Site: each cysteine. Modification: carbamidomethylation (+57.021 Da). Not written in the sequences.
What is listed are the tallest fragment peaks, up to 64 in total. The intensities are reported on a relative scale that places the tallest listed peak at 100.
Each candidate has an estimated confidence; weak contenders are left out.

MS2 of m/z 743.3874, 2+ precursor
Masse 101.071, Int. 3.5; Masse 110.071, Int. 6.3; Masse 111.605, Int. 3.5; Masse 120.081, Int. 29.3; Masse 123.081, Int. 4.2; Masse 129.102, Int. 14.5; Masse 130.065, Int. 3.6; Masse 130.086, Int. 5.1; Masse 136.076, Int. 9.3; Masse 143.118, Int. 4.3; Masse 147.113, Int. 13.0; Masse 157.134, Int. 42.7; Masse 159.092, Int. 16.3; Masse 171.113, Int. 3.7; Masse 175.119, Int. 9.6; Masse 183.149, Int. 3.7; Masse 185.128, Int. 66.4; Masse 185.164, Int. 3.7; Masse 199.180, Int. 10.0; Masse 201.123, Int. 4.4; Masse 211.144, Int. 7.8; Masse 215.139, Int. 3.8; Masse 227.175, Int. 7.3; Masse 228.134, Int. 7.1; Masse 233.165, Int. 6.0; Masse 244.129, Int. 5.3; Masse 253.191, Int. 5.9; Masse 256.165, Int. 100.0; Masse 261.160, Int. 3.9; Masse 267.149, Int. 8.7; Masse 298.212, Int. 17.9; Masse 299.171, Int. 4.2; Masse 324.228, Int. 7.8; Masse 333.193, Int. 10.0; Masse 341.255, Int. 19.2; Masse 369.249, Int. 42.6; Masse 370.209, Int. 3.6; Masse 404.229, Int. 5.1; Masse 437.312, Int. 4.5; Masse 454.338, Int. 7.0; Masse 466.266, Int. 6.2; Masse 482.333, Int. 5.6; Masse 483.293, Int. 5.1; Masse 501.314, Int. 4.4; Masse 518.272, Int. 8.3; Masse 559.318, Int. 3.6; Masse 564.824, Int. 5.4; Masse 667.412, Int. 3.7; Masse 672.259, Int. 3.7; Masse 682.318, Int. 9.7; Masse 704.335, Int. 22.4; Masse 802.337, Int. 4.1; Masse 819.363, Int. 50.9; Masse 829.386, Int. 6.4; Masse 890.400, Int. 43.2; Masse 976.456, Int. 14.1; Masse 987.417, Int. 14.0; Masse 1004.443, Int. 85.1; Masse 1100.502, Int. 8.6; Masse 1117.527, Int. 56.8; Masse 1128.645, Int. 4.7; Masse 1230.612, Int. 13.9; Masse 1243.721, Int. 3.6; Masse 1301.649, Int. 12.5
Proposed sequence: ALALLNAN[+0.9840]GENAWK
How sure: 99%
Could also be: none in contention
Mass error: -1.4 ppm | Bond coverage: 11 of 13 | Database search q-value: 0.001 | Precursor neutral mass: 1484.760 Da | Stretches of unproven order: A1-L2, G9-E10
Ions assigned: 147.113 = y1; 333.193 = y2; 404.229 = y3; 518.272 = y4; 704.335 = y6; 819.363 = y7; 890.400 = y8; 1004.443 = y9; 1117.527 = y10; 1230.612 = y11; 1301.649 = y12; 185.128 = b2; 256.165 = b3; 369.249 = b4; 482.333 = b5; 667.412 = b7; 129.102 = y1-H2O; 130.086 = y1-NH3; 802.337 = y7-NH3; 987.417 = y9-NH3; 1100.502 = y10-NH3; 157.134 = a2; 341.255 = a4; 454.338 = a5; 199.180 = internal LL-CO; 227.175 = internal LL; 228.134 = internal LN; 298.212 = internal LAL; 299.171 = internal LNA; 159.092 = W immonium

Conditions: Proteins were digested with trypsin. MS2 spectra: HCD, acquired on Orbitrap Exploris 480.